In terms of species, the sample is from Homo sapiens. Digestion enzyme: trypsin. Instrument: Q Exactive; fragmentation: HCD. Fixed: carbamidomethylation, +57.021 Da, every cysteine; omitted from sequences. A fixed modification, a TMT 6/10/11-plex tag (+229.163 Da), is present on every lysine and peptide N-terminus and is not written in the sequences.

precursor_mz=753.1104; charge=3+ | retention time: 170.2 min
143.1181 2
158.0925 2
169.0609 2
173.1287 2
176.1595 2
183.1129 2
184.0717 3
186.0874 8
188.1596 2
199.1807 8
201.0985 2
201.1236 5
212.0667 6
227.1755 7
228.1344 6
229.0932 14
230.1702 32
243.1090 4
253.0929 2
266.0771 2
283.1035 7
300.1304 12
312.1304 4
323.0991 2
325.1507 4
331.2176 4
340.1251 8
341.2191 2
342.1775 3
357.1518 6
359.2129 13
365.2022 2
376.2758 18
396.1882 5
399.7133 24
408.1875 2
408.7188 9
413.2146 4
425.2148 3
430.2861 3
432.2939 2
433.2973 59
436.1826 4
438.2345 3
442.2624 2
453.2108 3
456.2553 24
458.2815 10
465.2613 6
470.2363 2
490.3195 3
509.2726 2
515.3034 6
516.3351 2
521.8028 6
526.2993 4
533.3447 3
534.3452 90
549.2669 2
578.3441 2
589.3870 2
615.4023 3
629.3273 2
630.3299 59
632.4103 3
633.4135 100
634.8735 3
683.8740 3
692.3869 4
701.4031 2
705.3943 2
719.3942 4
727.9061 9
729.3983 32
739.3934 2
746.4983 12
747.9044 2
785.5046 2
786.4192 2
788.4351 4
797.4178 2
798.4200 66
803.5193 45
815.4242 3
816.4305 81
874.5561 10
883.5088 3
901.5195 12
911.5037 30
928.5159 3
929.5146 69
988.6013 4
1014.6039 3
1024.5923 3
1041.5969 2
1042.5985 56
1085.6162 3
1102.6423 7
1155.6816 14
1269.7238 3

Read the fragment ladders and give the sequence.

The precursor at m/z 753.1104 with charge 3+ has a neutral mass of 2256.309 Da.

y series, read from the C-terminus, beginning at water plus a proton (19.018):
y1 376.2758: +357.2580 = K(+229.16)
y2 433.2973: +57.0215 = G
y3 534.3452: +101.0479 = T
y4 633.4135: +99.0683 = V
y5 746.4983: +113.0848 = L/I
y6 803.5193: +57.0210 = G
y7 874.5561: +71.0368 = A
y8 988.6013: +114.0452 = N
y9 1102.6423: +114.0410 = N
MH+ exceeds the last y ion by 1154.67, corresponding to unidentified residues

From the N-terminus, the b series, with one proton (1.007) as its origin:
b1 359.2129: +358.2056 = E with the terminal +229.16
b2 458.2815: +99.0686 = V
b3 515.3034: +57.0219 = G
b4 630.3299: +115.0265 = D
b5 729.3983: +99.0684 = V
b6 816.4305: +87.0322 = S
b7 929.5146: +113.0841 = L/I
b8 1042.5985: +113.0839 = L/I
b9 1155.6816: +113.0831 = L/I
b10 1269.7238: +114.0422 = N

The peptide that matches is EVGDVSILINNAGIVTGK, with a calculated mass of 2256.309 Da. Telling L from I takes more than these masses.

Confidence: 99%
Annotated peaks: {"internal NA-CO": 158.0925, "internal SI-CO": 173.1287, "internal SI-H2O": 183.1129, "internal NA": 186.0874, "internal IL-CO": 199.1807, "internal NN-CO": 201.0985, "internal SI": 201.1236, "internal IL": 227.1755, "internal IN": 228.1344, "internal NN": 229.0932, "whole tag": 230.1702, "internal NAG": 243.1090, "internal NNA": 300.1304, "a1": 331.2176, "internal LIN": 341.2191, "internal INN": 342.1775, "internal NNAG": 357.1518, "b1": 359.2129, "y1": 376.2758, "internal INNA": 413.2146, "a2": 430.2861, "y2": 433.2973, "b2": 458.2815, "b3": 515.3034, "y3-H2O": 516.3351, "y3": 534.3452, "y4-H2O": 615.4023, "b4": 630.3299, "y4": 633.4135, "a5": 701.4031, "b5": 729.3983, "y5": 746.4983, "y6-H2O": 785.5046, "a6": 788.4351, "b6-H2O": 798.4200, "y6": 803.5193, "b6": 816.4305, "y7": 874.5561, "a7": 901.5195, "b7-H2O": 911.5037, "b7": 929.5146, "y8": 988.6013, "a8": 1014.6039, "b8-H2O": 1024.5923, "b8": 1042.5985, "y9-NH3": 1085.6162, "y9": 1102.6423, "b9": 1155.6816, "b10": 1269.7238}